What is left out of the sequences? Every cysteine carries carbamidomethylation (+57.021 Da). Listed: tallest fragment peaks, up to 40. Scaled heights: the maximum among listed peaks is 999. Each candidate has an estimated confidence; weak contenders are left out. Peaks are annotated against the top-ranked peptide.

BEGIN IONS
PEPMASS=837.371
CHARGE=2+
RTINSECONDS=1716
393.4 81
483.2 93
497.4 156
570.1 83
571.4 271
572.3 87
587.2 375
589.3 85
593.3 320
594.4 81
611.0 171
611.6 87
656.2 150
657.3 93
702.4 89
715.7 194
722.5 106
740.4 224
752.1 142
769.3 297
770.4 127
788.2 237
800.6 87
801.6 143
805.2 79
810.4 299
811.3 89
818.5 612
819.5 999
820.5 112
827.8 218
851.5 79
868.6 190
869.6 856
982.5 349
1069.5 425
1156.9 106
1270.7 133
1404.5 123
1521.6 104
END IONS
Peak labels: 497.4 y5, 611.6 y6 +N, 740.4 y7 +E, 869.6 y8 +E, 982.5 y9 +I, 1069.5 y10 +S, 1270.7 y12 +NS, 805.2 b7, 1521.6 b14, 393.4 y4-17, 593.3 y6-18, 722.5 y7-18, 851.5 y8-18, 587.2 b5-18, 1404.5 b13-18, 594.4 y6-18 iso1
Best hit: ENCNSSIEENSGTVK[Label:13C(6)]
Posterior probability: 99%
PTMs: a heavy SILAC label on K15
Chemical formula: C58[13C]6H106N20O30S
Monoisotopic mass: 1672.7306 Da
Intensity explained: 42%
Cleavages seen: 8 of 14
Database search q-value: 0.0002
Neutral mass: 1672.727 Da
Residues whose order the peaks leave open: E1-C3, N4-S5, S11-V14

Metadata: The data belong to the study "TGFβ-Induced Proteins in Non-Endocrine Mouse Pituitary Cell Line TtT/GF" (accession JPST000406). The analysed material came from Mus musculus. The sample: strain: TtT/GF; material: cultured cells; silac mix: vehicle (light) and TGFβ (heavy); fraction: fraction 2. Digested with trypsin. Mass spectrometer used: LTQ Orbitrap. The fragment scans are low resolution (about ±0.5 m/z).